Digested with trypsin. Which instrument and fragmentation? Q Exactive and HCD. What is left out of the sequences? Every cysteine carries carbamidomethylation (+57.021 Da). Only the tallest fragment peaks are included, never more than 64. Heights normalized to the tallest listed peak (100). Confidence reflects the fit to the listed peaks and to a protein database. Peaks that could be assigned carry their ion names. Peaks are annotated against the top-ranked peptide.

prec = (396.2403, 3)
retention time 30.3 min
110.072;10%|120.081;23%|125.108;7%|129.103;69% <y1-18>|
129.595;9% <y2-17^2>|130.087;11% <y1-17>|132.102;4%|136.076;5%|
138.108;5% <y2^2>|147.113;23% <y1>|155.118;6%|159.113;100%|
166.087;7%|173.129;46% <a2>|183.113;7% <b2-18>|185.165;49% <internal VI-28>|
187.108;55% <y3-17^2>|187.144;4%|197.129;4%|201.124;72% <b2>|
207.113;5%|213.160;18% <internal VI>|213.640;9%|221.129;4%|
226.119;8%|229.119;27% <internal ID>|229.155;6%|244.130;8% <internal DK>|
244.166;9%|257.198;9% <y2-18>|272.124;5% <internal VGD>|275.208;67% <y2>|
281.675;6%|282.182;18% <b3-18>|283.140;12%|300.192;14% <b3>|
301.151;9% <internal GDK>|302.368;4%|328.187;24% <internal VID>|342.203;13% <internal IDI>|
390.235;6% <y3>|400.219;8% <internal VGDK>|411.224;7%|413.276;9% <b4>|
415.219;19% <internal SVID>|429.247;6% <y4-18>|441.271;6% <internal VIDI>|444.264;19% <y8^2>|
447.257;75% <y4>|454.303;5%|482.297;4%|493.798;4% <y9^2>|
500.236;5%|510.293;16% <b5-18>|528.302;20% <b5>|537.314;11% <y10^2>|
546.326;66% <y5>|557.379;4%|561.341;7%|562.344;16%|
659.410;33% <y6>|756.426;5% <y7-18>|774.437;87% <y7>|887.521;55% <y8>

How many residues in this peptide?
It has 11 residues.

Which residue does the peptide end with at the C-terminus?
Lysine (K).

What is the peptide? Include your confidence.
LSVIDIVGDKK - 98%

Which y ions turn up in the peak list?
y1, y2, y3, y4, y5, y6, y7, y8, y9 and y10.

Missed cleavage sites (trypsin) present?
No cut occurred after K10, so the count is 1.